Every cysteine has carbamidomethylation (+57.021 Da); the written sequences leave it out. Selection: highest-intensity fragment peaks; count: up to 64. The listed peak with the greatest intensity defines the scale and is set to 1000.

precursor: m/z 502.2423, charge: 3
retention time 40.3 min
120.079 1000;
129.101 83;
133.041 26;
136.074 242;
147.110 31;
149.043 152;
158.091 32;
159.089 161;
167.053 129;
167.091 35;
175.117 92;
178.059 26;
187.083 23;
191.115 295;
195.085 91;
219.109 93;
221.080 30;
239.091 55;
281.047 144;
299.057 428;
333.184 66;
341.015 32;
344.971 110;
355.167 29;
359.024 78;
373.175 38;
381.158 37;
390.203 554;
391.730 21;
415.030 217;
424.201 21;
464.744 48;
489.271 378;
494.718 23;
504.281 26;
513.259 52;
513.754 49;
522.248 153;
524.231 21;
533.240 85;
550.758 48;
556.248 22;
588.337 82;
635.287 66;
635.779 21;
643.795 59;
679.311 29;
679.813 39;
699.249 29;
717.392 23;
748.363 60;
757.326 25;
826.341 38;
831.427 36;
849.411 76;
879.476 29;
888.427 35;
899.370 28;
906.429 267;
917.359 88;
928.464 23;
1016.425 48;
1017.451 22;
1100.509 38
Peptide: FAWGHGTCVVGGTR
Conf.: near certain, 99%
Lower-ranked matches: nothing close
Chemical formula: C66H97N21O18S | Calculated mass: 1503.7041 Da | Bonds covered: 12 of 13 | Residues the ladder does not order: G12-T13
Annotated peaks: immonium F = 120.079, immonium C(cam) = 133.041, y1-NH3 = 158.091, immonium W = 159.089, int GH-CO = 167.091, y1 = 175.117, a2 = 191.115, int GH = 195.085, b2 = 219.109, y3 = 333.184, y4-NH3 = 373.175, int WGH = 381.158, y4 = 390.203, y5 = 489.271, y10++ = 522.248, y11++ = 550.758, y6 = 588.337, y12-NH3++ = 635.287, y12++ = 643.795, y13++ = 679.311, y13++ 13C = 679.813, y7 = 748.363, b7 = 757.326, y8 = 849.411, y9-H2O = 888.427, y9 = 906.429, b8 = 917.359, b9 = 1016.425, y11 = 1100.509

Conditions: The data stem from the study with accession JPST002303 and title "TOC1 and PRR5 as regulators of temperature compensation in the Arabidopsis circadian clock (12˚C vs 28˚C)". The sample material stems from Arabidopsis thaliana. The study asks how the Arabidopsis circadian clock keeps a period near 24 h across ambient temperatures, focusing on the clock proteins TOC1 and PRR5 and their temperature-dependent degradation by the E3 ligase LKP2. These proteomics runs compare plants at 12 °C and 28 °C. Digested with trypsin. These are HCD spectra acquired on Orbitrap Exploris 480.